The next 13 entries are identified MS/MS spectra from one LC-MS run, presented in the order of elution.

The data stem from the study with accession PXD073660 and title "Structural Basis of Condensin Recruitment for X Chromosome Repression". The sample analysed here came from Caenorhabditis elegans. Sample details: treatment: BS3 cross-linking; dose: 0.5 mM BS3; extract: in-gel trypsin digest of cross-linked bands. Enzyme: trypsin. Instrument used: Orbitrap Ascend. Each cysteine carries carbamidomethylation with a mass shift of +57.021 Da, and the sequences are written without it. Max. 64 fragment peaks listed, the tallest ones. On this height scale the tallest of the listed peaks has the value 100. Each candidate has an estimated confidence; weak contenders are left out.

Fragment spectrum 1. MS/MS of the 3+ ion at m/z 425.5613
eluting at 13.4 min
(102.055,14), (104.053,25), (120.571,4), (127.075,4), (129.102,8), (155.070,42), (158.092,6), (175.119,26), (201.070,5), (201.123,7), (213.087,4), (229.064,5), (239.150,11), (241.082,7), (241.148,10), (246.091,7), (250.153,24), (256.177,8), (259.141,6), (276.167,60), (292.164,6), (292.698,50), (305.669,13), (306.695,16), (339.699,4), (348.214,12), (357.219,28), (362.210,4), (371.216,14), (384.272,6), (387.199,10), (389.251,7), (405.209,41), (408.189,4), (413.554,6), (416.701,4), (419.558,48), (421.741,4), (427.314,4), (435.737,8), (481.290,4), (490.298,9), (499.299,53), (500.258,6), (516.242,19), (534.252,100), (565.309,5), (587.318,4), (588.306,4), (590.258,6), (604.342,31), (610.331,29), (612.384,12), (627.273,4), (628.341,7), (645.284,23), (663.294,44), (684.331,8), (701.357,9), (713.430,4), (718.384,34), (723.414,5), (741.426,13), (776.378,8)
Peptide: VRKDLEEETR - 99%
Peak assignments:
102.06	imm. E
158.09	y1-NH3
175.12	y1
239.15	b2-NH3
241.15	b4-H2O^2
250.15	b4^2
256.18	b2
259.14	y2-NH3
276.17	y2
306.70	b5^2
362.21	b6-H2O^2
371.22	b6^2
384.27	b3
387.20	y3-H2O
405.21	y3
419.56	precursor-H2O^3
435.74	b7^2
481.29	b4-H2O
499.30	b4
500.26	b8^2
516.24	y4-H2O
534.25	y4
588.31	y9^2
612.38	b5
645.28	y5-H2O
663.29	y5
713.43	a6
723.41	b6-H2O
741.43	b6
776.38	y6

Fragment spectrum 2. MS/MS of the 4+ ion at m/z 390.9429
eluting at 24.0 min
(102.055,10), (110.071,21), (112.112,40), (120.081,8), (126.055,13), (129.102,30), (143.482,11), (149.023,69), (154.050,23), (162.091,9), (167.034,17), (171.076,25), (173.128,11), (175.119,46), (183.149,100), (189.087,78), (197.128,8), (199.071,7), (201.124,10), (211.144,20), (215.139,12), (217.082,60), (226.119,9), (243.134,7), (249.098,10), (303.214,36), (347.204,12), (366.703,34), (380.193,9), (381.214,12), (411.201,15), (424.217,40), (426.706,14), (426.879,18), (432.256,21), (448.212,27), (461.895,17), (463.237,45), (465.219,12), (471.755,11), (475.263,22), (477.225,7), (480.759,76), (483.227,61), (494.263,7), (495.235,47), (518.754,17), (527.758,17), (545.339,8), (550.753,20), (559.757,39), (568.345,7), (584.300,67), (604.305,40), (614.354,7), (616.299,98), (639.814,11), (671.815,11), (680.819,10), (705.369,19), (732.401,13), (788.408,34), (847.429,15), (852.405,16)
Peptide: LSELEHM(ox)CLEKR - 99%
Peak assignments:
102.06	imm. E
110.07	imm. H
173.13	a2
175.12	y1
201.12	b2
303.21	y2
380.19	internal LEH
411.20	y9^3
426.71	y6^2
432.26	y3
463.24	y7-CH4SO^2
483.23	y11^3
495.24	y7^2
527.76	y8-CH4SO^2
545.34	y4
550.75	y8-H2O^2
559.76	y8^2
584.30	y9-CH4SO^2
616.30	y9^2
671.82	y10-H2O^2
680.82	y10^2
705.37	y5
788.41	y6-CH4SO
852.41	y6

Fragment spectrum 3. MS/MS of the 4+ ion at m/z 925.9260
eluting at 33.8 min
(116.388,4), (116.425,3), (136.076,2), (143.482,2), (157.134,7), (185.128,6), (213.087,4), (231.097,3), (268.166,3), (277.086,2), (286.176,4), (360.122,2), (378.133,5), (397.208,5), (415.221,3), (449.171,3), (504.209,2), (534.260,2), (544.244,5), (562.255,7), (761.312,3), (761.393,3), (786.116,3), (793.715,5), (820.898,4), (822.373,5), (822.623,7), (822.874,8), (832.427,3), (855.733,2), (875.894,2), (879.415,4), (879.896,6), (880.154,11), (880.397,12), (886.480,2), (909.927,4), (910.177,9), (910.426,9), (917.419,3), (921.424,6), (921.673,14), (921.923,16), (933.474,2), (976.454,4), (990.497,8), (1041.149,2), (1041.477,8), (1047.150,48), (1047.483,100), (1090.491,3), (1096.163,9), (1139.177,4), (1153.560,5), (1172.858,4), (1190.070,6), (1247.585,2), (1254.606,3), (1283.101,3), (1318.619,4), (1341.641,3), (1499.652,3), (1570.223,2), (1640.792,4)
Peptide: ALTEM(ox)PDYQAADERPNNQPTTSTYGTANTENRK - 99%
Peak assignments:
136.08	imm. Y
157.13	a2
185.13	b2
213.09	internal PD
231.10	internal TE
268.17	b3-H2O
277.09	internal EM(ox)
286.18	b3
360.12	internal M(ox)PD
378.13	internal TEM(ox)
397.21	b4-H2O
415.22	b4
504.21	internal PDYQ
534.26	a5
544.24	b5-H2O
562.26	b5
761.39	y6
793.72	y21^3
820.90	y15^2
832.43	y7
855.73	y23^3
879.42	y24^3
879.90	y31^4
880.15	y31^4 M+1
880.40	y31^4 M+2
909.93	precursor-CH4SO^4
910.18	precursor-CH4SO^4 M+1
910.43	precursor-CH4SO^4 M+2
921.42	precursor-H2O^4
921.67	precursor-NH3^4
921.92	precursor-NH3^4 M+1
933.47	y8
976.45	y26^3
990.50	y9
1047.15	y28^3
1047.48	y28^3 M+1
1096.16	y29^3
1139.18	y30^3
1153.56	y10
1172.86	y31^3
1190.07	y21^2
1247.59	y22^2
1254.61	y11
1283.10	y23^2
1318.62	y24^2
1341.64	y12
1570.22	y28^2
1640.79	y15

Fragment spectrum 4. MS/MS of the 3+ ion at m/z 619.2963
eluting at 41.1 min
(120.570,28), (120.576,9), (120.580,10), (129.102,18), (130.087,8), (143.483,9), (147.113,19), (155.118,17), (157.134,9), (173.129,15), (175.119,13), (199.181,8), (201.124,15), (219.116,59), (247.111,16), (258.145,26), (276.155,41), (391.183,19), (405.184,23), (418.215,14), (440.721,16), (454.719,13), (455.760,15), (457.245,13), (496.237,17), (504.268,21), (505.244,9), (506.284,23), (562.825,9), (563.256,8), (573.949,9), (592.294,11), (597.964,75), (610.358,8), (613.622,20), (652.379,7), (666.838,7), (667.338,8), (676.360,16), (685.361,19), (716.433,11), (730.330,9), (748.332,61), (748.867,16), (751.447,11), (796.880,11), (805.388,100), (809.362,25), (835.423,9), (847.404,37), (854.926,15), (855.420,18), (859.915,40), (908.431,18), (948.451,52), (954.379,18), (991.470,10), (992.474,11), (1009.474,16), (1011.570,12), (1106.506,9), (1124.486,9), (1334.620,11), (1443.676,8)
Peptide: M(ox)VNYREVTVEDLDEK - 99%
Peak assignments:
129.10	y1-H2O
130.09	y1-NH3
147.11	y1
173.13	internal VT-CO
201.12	internal VT
219.12	a2
247.11	b2
258.15	y2-H2O
276.16	y2
391.18	y3
405.18	b6^2
454.72	b7^2
496.24	b8-H2O^2
504.27	y4
505.24	b8^2
563.26	internal NYRE
597.96	precursor-CH4SO^3
613.62	precursor-NH3^3
666.84	y11^2
667.34	y11^2 M+1
730.33	y6-H2O
748.33	y6
796.88	y13-NH3^2
805.39	y13^2
809.36	b6
847.40	y7
854.93	y14^2
908.43	b7
948.45	y8
991.47	b8-H2O
992.47	b8-H2O M+1
1009.47	b8

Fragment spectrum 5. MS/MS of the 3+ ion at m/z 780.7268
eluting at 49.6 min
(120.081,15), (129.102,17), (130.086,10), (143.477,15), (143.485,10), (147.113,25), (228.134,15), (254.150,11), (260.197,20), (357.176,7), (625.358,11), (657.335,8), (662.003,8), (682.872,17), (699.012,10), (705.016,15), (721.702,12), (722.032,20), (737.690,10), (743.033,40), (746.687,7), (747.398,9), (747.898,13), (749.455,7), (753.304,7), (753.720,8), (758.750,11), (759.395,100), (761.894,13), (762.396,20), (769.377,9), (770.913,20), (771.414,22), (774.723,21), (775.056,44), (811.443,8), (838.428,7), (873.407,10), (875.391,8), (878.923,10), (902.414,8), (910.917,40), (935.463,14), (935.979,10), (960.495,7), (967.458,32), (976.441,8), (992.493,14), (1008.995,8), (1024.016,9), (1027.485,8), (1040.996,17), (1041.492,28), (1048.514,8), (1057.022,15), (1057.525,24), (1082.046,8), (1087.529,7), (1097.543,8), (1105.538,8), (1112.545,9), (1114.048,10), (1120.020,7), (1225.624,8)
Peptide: INENM(ox)TKEDRACISAALFIK - 99%
Peak assignments:
120.08	imm. F
129.10	y1-H2O
130.09	y1-NH3
147.11	y1
228.13	b2
260.20	y2
357.18	b3
625.36	y11^2
662.00	y17^3
682.87	y12^2
705.02	y18^3
743.03	y19^3
747.40	y13^2
747.90	y13^2 M+1
749.46	y7
759.40	precursor-CH4SO^3
774.72	precursor-H2O^3
775.06	precursor-NH3^3
811.44	y14^2
875.39	b15^2
902.41	b16-NH3^2
910.92	b16^2
967.46	b17^2
976.44	b8
992.49	y17^2
1041.00	b18^2
1041.49	b18^2 M+1
1048.51	y18-NH3^2
1057.02	y18^2
1057.53	y18^2 M+1
1082.05	y19-CH4SO^2
1097.54	b19^2
1105.54	y19-NH3^2
1114.05	y19^2

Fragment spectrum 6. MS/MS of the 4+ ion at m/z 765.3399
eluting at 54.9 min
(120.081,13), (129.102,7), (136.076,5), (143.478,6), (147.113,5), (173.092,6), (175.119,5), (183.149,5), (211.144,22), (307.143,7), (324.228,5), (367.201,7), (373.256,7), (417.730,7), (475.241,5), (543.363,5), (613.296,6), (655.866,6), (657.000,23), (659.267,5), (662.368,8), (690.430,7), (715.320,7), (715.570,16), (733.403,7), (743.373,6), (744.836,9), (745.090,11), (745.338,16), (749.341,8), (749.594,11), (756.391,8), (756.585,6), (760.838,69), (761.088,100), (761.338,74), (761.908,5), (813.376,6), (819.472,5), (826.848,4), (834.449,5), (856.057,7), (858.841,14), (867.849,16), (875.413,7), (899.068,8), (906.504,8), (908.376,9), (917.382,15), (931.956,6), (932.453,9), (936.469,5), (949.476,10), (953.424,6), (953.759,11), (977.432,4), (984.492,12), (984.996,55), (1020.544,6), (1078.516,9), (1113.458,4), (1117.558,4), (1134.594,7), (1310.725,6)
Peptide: EAYEEHEARM(ox)LEDDVFEDTANKICK - 98%
Peak assignments:
120.08	imm. F
129.10	y1-H2O
136.08	imm. Y
147.11	y1
173.09	a2
307.14	y2
367.20	y6^2
417.73	y7^2
475.24	y8^2
613.30	y10^2
662.37	y5
715.32	y23^4
715.57	y23^4 M+1
733.40	y6
749.34	precursor-CH4SO^4
749.59	precursor-CH4SO^4 M+1
760.84	precursor-H2O^4
761.09	precursor-NH3^4
761.34	precursor-NH3^4 M+1
834.45	y7
856.06	y21^3
858.84	b14-H2O^2
867.85	b14^2
899.07	y22^3
908.38	b15-H2O^2
917.38	b15^2
932.45	y8-NH3
949.48	y8
953.42	y23^3
953.76	y23^3 M+1
1078.52	y9

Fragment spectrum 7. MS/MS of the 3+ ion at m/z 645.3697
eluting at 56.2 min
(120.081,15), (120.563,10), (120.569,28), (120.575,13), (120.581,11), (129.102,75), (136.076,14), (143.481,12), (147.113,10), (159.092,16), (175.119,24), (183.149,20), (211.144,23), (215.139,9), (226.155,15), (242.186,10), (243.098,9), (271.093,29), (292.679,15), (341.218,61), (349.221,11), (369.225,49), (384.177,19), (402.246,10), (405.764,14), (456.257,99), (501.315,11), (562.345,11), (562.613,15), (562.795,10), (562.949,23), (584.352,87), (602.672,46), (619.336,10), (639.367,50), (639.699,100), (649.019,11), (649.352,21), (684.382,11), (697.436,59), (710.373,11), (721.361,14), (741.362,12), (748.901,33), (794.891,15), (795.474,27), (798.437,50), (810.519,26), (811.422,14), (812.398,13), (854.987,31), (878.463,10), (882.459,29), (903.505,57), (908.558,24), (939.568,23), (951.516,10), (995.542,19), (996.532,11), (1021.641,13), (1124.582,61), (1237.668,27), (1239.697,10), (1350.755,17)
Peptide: KPLVEEDALEILKSPPR - 99%
Peak assignments:
175.12	y1
211.14	b4-NH3^2
226.16	b2
242.19	internal LK
292.68	y5^2
349.22	y6^2
369.23	y3
405.76	y7^2
456.26	y4
562.35	y10^2
562.80	b10^2
584.35	y5
602.67	y16^3
619.34	b11^2
639.37	precursor-H2O^3
639.70	precursor-NH3^3
684.38	y12^2
697.44	y6
748.90	y13^2
798.44	y14^2
810.52	y7
811.42	b7
882.46	b8
903.51	y16^2
939.57	y8
995.54	b9
1124.58	b10
1237.67	b11
1350.76	b12

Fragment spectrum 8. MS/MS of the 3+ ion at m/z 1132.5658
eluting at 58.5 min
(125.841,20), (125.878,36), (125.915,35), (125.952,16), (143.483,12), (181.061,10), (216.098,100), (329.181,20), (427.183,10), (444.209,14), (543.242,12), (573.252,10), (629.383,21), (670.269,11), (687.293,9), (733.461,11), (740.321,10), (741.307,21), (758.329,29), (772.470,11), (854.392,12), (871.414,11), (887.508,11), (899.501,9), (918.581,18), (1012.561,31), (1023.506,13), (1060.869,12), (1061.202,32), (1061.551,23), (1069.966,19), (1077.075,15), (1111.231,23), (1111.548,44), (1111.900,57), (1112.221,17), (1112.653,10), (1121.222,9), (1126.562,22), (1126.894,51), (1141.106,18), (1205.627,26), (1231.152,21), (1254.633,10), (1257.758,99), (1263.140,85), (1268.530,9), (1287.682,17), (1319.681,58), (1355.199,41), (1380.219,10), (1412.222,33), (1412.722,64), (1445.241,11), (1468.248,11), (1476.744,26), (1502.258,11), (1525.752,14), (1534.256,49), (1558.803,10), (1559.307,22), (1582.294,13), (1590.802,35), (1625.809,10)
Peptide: SQLDENAIDEQESYRNM(ox)VPEIGKNLFLVK - 99%
Peak assignments:
216.10	b2
329.18	b3
427.18	b4-NH3
444.21	b4
573.25	b5
629.38	y11^2
670.27	b6-NH3
687.29	b6
733.46	y6
740.32	b7-H2O
741.31	b7-NH3
758.33	b7
854.39	b8-NH3
871.41	b8
887.51	y15^2
918.58	y8
1012.56	y17^2
1060.87	y27^3
1061.20	y27^3 M+1
1069.97	b18^2
1077.08	y18^2
1111.23	precursor-CH4SO^3
1126.56	precursor-H2O^3
1126.89	precursor-NH3^3
1141.11	y19^2
1205.63	y20^2
1254.63	y21-NH3^2
1257.76	y11
1263.14	y21^2
1287.68	y22-CH4SO^2
1319.68	y22^2
1355.20	y23^2
1380.22	y24-CH4SO^2
1412.22	y24^2
1412.72	y24^2 M+1
1476.74	y25^2
1502.26	y26-CH4SO^2
1525.75	y26-NH3^2
1534.26	y26^2
1558.80	y27-CH4SO^2
1559.31	y27-CH4SO^2 M+1
1582.29	y27-NH3^2
1590.80	y27^2

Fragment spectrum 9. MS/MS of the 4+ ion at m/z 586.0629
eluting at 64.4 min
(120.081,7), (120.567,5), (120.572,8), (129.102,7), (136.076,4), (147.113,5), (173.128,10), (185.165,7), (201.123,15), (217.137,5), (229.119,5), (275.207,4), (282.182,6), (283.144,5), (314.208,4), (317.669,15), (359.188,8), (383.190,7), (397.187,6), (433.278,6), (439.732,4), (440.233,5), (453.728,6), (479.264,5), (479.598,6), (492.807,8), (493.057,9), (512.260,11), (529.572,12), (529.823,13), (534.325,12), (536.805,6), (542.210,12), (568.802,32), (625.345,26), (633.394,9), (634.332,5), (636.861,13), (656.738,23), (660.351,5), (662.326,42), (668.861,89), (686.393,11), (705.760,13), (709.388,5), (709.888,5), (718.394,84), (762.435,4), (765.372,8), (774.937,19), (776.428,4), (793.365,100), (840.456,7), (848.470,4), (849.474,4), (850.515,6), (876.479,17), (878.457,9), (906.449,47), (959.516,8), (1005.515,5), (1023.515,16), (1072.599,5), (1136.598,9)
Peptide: GVRDYAMIVSLLM(ox)NEVTSAKK - 99%
Peak assignments:
129.10	a2
136.08	imm. Y
147.11	y1
173.13	internal SL-CO
201.12	internal SL
229.12	internal EV
275.21	y2
314.21	internal SLL
397.19	b7^2
433.28	y4
453.73	b8^2
479.26	y13^3
479.60	y13^3 M+1
512.26	y9^2
534.33	y5
536.81	y10-CH4SO^2
568.80	y10^2
625.35	y11^2
633.39	y6
634.33	a6
636.86	y12-CH4SO^2
660.35	y12-NH3^2
662.33	b6
668.86	y12^2
686.39	y13-CH4SO^2
709.39	y13-H2O^2
709.89	y13-NH3^2
718.39	y13^2
762.44	y7
765.37	a7
774.94	y14^2
793.37	b7
840.46	y15^2
876.48	y8
878.46	a8
906.45	b8
959.52	y9-CH4SO
1005.52	b9
1023.52	y9
1072.60	y10-CH4SO
1136.60	y10

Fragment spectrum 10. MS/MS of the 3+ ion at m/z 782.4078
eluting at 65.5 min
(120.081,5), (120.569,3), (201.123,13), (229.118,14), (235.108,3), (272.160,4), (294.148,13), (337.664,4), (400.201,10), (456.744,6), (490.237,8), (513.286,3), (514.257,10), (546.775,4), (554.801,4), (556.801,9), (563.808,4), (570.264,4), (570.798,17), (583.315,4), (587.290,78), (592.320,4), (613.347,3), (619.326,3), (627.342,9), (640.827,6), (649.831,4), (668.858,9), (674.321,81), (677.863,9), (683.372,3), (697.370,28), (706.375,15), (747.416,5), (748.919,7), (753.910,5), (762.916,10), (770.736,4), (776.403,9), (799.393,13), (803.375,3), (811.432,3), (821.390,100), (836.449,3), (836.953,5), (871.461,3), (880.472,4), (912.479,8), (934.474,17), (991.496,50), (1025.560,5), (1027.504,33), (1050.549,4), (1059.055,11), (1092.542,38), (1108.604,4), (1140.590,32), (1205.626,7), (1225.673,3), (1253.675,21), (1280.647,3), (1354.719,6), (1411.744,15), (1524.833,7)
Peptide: VEPERSITDILTGLFSPGSGNR - 99%
Peak assignments:
120.08	imm. F
201.12	a2
229.12	b2
235.11	internal FS
272.16	internal LTG
294.15	y6^2
337.66	y7^2
456.74	b8^2
490.24	y5
514.26	b9^2
546.78	y11^2
570.26	y6-NH3
570.80	b10^2
587.29	y6
627.34	b11^2
668.86	b12-H2O^2
674.32	y7
677.86	b12^2
697.37	b13-H2O^2
706.38	b13^2
753.91	b14-H2O^2
762.92	b14^2
776.40	precursor-H2O^3
803.38	y8-H2O
811.43	b7
821.39	y8
836.45	b15^2
836.95	b15^2 M+1
871.46	b16-NH3^2
912.48	b8
934.47	y9
991.50	y10
1027.50	b9
1050.55	y20-NH3^2
1059.06	y20^2
1092.54	y11
1140.59	b10
1205.63	y12
1225.67	a11
1253.68	b11
1354.72	b12
1411.74	b13
1524.83	b14

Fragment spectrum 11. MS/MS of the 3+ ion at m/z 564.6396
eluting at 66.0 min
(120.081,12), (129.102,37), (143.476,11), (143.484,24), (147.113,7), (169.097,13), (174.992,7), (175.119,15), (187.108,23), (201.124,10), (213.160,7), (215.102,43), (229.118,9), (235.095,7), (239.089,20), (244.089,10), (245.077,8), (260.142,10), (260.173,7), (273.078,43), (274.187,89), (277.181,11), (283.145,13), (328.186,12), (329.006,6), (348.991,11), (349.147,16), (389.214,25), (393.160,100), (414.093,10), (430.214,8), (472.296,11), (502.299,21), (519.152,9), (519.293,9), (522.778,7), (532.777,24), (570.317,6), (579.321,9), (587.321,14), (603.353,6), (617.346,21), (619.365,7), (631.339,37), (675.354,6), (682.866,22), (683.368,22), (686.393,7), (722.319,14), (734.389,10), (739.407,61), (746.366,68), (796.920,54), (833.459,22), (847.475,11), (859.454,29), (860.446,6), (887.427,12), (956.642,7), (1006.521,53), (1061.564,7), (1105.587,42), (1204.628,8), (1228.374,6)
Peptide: VDLMKVFLDEIDVR - 99%
Peak assignments:
120.08	imm. F
175.12	y1
187.11	a2
201.12	internal DL-CO
215.10	b2
229.12	internal DL
245.08	internal DE
260.14	internal MK
274.19	y2
328.19	b3
389.21	y3
472.30	internal LMKV
502.30	y4
522.78	b9-NH3^2
587.32	b5
617.35	y10^2
631.34	y5
682.87	y11^2
683.37	y11^2 M+1
686.39	b6
739.41	y12^2
746.37	y6
796.92	y13^2
833.46	b7
859.45	y7
1006.52	y8
1061.56	b9
1105.59	y9

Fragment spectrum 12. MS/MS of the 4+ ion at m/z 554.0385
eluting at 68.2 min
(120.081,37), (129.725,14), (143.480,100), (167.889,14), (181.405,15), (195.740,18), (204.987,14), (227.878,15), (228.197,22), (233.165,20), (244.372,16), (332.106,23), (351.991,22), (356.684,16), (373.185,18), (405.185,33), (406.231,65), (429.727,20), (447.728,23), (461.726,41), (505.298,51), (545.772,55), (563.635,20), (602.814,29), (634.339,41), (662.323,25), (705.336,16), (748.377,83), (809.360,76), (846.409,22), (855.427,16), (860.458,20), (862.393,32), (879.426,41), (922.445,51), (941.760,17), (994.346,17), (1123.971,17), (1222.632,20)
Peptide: GVRDYAM(ox)IVSLLMNEVTSAK - 90%
Peak assignments:
405.19	b7^2
406.23	y4
461.73	b8^2
505.30	y5
545.77	b10-H2O^2
602.81	b11-NH3^2
634.34	y6
662.32	b6
748.38	y7
809.36	b7
846.41	b15-NH3^2
862.39	y8-NH3
879.43	y8
922.45	b8

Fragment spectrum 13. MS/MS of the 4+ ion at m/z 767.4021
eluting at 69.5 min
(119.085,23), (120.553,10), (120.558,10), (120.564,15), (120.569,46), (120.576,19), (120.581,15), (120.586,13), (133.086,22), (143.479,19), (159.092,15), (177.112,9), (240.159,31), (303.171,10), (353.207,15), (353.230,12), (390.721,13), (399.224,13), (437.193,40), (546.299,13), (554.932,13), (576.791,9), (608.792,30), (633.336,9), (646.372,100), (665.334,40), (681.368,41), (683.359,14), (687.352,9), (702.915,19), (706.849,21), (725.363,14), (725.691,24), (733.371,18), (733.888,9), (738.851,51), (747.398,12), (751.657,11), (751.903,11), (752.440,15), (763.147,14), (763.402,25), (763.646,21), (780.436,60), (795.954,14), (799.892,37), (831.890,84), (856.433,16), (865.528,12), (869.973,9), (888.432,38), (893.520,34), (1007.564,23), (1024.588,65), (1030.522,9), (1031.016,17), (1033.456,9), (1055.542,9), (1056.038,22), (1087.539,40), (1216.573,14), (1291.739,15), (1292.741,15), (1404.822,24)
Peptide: RRPIEANVINKLWM(ox)IALDM(ox)SHGINSR - 90%
Peak assignments:
159.09	imm. W
353.21	b6-H2O^2
546.30	y5
554.93	y14^3
576.79	y11-CH4SO^2
608.79	y11^2
633.34	y12-CH4SO^2
665.33	y12^2
683.36	y6
706.85	y13-CH4SO^2
738.85	y13^2
763.15	precursor-NH3^4
763.40	precursor-NH3^4 M+1
763.65	precursor-NH3^4 M+2
795.95	b13^2
799.89	y14-CH4SO^2
831.89	y14^2
856.43	y15-CH4SO^2
888.43	y15^2
1216.57	y11